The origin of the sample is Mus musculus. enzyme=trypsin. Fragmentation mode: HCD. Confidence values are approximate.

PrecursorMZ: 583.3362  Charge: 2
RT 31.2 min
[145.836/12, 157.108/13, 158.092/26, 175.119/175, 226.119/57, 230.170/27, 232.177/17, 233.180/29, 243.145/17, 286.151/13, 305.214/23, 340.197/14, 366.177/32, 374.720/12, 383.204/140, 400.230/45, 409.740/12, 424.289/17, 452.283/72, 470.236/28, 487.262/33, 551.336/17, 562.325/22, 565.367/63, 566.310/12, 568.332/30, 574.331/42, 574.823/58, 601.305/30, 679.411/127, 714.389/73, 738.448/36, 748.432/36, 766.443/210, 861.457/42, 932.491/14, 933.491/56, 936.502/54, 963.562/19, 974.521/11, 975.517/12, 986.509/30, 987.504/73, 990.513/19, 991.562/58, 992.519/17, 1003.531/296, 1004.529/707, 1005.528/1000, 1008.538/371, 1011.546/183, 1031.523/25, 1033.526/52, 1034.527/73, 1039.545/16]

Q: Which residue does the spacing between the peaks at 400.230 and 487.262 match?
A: The residue mass of serine (S) is 87.032, which matches the gap of 87.032.

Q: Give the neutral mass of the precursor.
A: Result 1164.658 Da; calc: (m/z − 1.00728) × 2.

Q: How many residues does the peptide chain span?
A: Residue count: 7.

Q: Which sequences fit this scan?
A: (+304.21)-FLNSPQR, near certain

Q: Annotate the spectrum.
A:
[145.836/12 [none], 157.108/13 [y1-H2O], 158.092/26 [y1-NH3], 175.119/175 [y1], 226.119/57 [none], 230.170/27 [none], 232.177/17 [none], 233.180/29 [none], 243.145/17 [none], 286.151/13 [y2-NH3], 305.214/23 [whole tag], 340.197/14 [none], 366.177/32 [none], 374.720/12 [none], 383.204/140 [y3-NH3], 400.230/45 [y3], 409.740/12 [none], 424.289/17 [a1], 452.283/72 [b1], 470.236/28 [y4-NH3], 487.262/33 [y4], 551.336/17 [none], 562.325/22 [none], 565.367/63 [b2], 566.310/12 [none], 568.332/30 [none], 574.331/42 [precursor-H2O²⁺], 574.823/58 [precursor-NH3²⁺], 601.305/30 [y5], 679.411/127 [b3], 714.389/73 [y6], 738.448/36 [a4], 748.432/36 [b4-H2O], 766.443/210 [b4], 861.457/42 [none], 932.491/14 [none], 933.491/56 [none], 936.502/54 [none], 963.562/19 [a6], 974.521/11 [b6-NH3], 975.517/12 [b6-NH3 iso1], 986.509/30 [none], 987.504/73 [none], 990.513/19 [none], 991.562/58 [b6], 992.519/17 [none], 1003.531/296 [none], 1004.529/707 [none], 1005.528/1000 [none], 1008.538/371 [none], 1011.546/183 [none], 1031.523/25 [none], 1033.526/52 [none], 1034.527/73 [none], 1039.545/16 [none]]

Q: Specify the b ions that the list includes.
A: b1, b2, b3, b4 and b6.